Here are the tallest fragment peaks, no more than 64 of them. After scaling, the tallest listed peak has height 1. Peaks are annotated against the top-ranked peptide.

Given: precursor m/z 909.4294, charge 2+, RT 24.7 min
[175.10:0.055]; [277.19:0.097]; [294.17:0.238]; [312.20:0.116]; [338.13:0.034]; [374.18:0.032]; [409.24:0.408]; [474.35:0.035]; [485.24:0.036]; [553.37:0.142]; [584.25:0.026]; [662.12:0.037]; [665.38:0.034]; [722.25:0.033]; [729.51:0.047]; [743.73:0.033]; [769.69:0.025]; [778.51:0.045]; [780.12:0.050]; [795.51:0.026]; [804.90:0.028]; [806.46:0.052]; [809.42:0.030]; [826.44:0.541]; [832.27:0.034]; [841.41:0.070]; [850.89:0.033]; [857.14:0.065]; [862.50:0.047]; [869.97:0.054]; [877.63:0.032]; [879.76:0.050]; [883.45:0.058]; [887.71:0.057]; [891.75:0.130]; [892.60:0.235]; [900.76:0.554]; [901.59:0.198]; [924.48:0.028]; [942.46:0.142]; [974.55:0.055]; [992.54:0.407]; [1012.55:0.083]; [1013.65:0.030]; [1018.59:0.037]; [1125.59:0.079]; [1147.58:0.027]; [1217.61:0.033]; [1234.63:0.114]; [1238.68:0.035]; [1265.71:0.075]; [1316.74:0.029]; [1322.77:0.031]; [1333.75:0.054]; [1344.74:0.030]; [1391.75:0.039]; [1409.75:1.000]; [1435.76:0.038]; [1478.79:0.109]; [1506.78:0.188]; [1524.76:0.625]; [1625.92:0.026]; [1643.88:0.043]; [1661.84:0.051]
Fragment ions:
mz,ion
175.10,y(1)+
277.19,b(2)-NH3+
294.17,b(2)+
409.24,b(3)+
553.37,y(5)+
778.51,a(7)+
806.46,b(7)+
809.42,y(8)-NH3+
826.44,y(8)+
877.63,b(8)+
900.76,p-H2O++
924.48,y(9)-NH3+
974.55,b(9)-H2O+
992.54,b(9)+
1012.55,y(10)+
1013.65,y(10)+ isotope
1125.59,y(11)+
1238.68,y(12)+
1265.71,b(12)+
1322.77,b(13)+
1391.75,y(14)-H2O+
1409.75,y(14)+
1506.78,y(15)-H2O+
1524.76,y(15)+
1625.92,b(16)-H2O+
1643.88,b(16)+
Putative peptide: HRN(+0.98)GNIIADSGEGYASR - 0.99
Modified residues: deamidation on N3; Formula: C74H116N26O28; Precursor mass error: -0.5 ppm; Matched intensity: 68%; Precursor neutral mass: 1816.844 Da; Order not shown by the fragments: H1-R2, G4-N5, S10-E12, Y14-S16

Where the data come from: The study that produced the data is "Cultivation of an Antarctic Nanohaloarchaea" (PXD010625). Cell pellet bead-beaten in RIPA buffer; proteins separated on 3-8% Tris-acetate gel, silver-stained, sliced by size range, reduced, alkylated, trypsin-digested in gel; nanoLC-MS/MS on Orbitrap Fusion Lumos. Recorded for this sample: run type: fraction series; organism: Candidatus Nanohaloarchaeum antarcticus with Halorubrum lacusprofundi (enrichment co-culture); material: cells (whole cell protein extract); extract: SDS-PAGE gel slice, in-gel trypsin digest; fraction: gel slice 95-175 kDa. Protease used: trypsin. Tandem mass spectra were obtained on Orbitrap Fusion Lumos. MS2 resolution: low (0.5 m/z tolerance).